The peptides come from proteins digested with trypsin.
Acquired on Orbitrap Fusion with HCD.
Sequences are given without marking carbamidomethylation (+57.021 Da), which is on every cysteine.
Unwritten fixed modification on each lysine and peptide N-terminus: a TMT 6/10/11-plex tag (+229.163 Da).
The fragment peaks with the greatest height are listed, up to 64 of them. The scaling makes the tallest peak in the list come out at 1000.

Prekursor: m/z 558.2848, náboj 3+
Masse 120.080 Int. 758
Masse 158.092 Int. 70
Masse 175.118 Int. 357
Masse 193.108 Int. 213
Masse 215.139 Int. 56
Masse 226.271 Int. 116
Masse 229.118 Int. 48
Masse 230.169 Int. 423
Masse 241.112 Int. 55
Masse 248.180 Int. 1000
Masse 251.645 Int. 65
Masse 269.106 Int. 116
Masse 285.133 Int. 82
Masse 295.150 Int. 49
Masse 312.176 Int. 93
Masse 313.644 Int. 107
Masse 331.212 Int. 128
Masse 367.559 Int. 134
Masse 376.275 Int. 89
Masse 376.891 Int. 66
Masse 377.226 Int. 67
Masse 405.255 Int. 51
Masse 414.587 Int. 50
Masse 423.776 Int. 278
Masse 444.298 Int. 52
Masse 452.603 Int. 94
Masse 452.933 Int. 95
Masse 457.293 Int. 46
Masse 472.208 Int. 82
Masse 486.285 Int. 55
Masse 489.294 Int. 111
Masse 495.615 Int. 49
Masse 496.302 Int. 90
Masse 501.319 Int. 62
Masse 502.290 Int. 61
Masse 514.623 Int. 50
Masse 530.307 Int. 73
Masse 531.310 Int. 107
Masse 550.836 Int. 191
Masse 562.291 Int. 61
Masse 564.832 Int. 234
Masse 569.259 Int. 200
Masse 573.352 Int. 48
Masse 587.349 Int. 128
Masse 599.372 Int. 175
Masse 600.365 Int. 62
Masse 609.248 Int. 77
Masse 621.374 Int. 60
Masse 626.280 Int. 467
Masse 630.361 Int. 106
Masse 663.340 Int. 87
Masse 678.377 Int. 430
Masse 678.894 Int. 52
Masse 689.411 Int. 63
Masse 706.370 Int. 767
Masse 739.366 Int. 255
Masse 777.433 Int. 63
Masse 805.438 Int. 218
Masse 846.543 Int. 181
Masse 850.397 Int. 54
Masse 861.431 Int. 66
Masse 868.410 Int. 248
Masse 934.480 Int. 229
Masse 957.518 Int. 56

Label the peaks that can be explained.
120.080  imm F
158.092  y1-NH3
175.118  y1
229.118  internal VE
230.169  intact tag
285.133  y4^2+
295.150  y2-NH3
312.176  y2
313.644  y5^2+
472.208  y3
569.259  y4
626.280  y5
678.377  a5
706.370  b5
739.366  y6
805.438  b6
850.397  y7-H2O
868.410  y7
934.480  b7

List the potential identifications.
TNGGFVELGPCHR
Confidence: confident

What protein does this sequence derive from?
N-acetylgalactosaminyltransferase 7 (GALNT7, Q86SF2), residues 552 to 564.

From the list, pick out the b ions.
b5, b6 and b7.

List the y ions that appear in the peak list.
y1, y2, y3, y4, y5, y6 and y7.

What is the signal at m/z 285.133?
mz=285.133; ion=y4^2+; description=the last 4 residues (PCHR), charge 2+